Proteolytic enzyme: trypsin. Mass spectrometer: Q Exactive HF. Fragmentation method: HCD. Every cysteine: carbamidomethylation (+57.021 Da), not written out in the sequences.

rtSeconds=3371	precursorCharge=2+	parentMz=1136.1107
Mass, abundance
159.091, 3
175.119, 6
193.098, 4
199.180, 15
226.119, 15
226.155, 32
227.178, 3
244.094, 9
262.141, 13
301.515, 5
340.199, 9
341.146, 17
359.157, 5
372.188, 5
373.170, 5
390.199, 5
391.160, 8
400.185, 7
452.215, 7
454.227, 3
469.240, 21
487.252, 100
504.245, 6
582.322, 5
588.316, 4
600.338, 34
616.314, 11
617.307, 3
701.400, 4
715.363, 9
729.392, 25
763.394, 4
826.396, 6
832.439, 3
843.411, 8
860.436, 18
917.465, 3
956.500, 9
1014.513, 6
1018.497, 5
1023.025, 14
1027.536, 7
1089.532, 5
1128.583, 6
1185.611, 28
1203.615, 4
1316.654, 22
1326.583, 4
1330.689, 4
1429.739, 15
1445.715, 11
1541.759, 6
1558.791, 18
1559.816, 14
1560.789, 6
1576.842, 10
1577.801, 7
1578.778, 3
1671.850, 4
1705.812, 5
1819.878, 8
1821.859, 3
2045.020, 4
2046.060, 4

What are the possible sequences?
LIPKNEFLMGTALQDLPQDK (confidence 99%)

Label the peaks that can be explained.
m/z 199.180: a2
m/z 226.119: internal-PQ
m/z 226.155: internal-PK
m/z 227.178: b2
m/z 244.094: internal-NE
m/z 262.141: y2
m/z 340.199: internal-PKN
m/z 341.146: internal-PQD
m/z 372.188: y3-H2O
m/z 373.170: y3-NH3
m/z 390.199: y3
m/z 391.160: internal-NEF
m/z 454.227: internal-QDLP
m/z 469.240: y4-H2O
m/z 487.252: y4
m/z 504.245: internal-NEFL
m/z 582.322: y5-H2O
m/z 600.338: y5
m/z 616.314: internal-PKNEF
m/z 715.363: y6
m/z 729.392: internal-PKNEFL
m/z 826.396: y7-NH3
m/z 843.411: y7
m/z 956.500: y8
m/z 1014.513: y18-NH3++
m/z 1023.025: y18++
m/z 1027.536: y9
m/z 1128.583: y10
m/z 1185.611: y11
m/z 1316.654: y12
m/z 1429.739: y13
m/z 1558.791: y14-H2O
m/z 1671.850: b15
m/z 1705.812: y15
m/z 1819.878: y16
m/z 2045.020: y18

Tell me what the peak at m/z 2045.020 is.
You are looking at y18 at m/z 2045.020, which corresponds to the last 18 residues (PKNEFLMGTALQDLPQDK), charge 1+.

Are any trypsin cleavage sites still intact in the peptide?
1 (after K4).

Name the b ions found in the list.
b2 and b15.

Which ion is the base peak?
Ion: y4. m/z: 487.252. Corresponds to the last 4 residues (PQDK), charge 1+.